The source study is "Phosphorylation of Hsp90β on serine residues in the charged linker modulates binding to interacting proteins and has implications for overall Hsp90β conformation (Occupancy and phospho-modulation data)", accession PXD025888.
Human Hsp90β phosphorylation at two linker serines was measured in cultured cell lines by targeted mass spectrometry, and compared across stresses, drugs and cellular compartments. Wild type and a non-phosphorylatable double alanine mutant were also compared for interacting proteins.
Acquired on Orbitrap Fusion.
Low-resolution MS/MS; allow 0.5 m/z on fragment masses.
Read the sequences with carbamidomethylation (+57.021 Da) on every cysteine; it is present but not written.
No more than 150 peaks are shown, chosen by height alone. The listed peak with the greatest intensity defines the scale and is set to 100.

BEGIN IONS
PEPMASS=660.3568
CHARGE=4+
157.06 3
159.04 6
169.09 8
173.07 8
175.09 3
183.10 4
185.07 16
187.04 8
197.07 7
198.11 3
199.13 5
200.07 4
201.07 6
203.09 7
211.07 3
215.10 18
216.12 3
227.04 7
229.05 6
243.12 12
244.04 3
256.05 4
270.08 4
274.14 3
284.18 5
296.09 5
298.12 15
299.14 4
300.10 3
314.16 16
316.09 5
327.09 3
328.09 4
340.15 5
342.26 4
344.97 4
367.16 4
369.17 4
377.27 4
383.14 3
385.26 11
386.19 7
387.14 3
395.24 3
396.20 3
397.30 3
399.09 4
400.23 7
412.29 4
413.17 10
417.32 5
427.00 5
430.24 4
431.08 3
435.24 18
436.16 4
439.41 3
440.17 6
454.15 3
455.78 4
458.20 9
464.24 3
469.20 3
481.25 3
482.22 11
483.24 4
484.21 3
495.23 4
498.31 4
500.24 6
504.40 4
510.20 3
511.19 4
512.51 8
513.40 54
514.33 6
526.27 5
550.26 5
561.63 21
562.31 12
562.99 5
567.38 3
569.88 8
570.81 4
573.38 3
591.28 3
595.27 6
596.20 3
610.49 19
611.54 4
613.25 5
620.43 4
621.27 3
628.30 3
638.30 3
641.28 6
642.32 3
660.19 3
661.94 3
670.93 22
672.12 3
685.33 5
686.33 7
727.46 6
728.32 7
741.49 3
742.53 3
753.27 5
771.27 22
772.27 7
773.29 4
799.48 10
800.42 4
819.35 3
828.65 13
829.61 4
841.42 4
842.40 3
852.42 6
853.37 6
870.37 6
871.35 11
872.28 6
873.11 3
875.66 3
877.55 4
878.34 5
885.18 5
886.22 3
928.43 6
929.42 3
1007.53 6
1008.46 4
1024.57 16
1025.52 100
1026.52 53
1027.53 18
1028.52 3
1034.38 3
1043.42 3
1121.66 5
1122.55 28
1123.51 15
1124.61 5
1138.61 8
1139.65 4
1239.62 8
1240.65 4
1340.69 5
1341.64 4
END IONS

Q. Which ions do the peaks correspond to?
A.
185.07  y1
215.10  a2
243.12  b2
298.12  y2
369.17  b4-H2O
435.24  y3
436.16  y3 M+1
440.17  b5-H2O
458.20  b5
513.40  y8++
550.26  y4
569.88  y9++
638.30  b7-H2O
670.93  y11++
686.33  y5
753.27  b8-H2O
771.27  b8
772.27  b8 M+1
799.48  y6
800.42  y6 M+1
828.65  y14++
870.37  b9
928.43  y7
929.42  y7 M+1
1007.53  y8-H2O
1008.46  y8-H2O M+1
1025.52  y8
1026.52  y8 M+1
1138.61  y9
1139.65  y9 M+1
1239.62  y10
1240.65  y10 M+1
1340.69  y11
1341.64  y11 M+1

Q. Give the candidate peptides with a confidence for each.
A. LEGSAPTDVLDSLTTIPELK[Label:13C(6)15N(2)]DHLR[Label:13C(6)15N(4)] (0.99)

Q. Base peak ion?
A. The peak at m/z 1025.52 comes from y8, that is, the last 8 residues (PELKDHLR), charge 1+.